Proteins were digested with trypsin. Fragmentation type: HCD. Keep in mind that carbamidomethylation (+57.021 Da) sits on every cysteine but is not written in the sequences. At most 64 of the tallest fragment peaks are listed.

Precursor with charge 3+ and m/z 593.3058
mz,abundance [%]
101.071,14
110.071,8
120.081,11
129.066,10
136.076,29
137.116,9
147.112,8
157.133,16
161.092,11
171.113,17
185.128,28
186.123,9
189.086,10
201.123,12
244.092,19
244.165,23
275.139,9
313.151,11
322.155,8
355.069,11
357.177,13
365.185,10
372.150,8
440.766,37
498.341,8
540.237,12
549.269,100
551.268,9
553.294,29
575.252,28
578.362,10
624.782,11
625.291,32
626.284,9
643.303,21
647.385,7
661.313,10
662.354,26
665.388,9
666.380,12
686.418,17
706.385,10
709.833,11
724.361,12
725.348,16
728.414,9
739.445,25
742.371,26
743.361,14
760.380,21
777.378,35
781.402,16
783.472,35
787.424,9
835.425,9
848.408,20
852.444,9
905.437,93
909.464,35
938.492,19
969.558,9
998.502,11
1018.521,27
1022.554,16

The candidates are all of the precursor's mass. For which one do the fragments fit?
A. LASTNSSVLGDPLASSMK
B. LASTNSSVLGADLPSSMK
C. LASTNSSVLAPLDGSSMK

Answer: B

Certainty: 99%
Labelled peaks:
m/z 101.071: GA-CO internal
m/z 129.066: GA internal
m/z 147.112: y1
m/z 157.133: a2
m/z 161.092: ST-CO internal
m/z 171.113: LG internal
m/z 185.128: b2
m/z 189.086: ST internal
m/z 244.092: GAD internal
m/z 244.165: a3
m/z 275.139: y5²⁺
m/z 357.177: LGAD internal
m/z 365.185: y3
m/z 549.269: y5
m/z 643.303: b7-H2O
m/z 661.313: b7
m/z 662.354: y6
m/z 742.371: b8-H2O
m/z 743.361: b8-NH3
m/z 760.380: b8
m/z 777.378: y7
m/z 848.408: y8
m/z 905.437: y9
m/z 1018.521: y10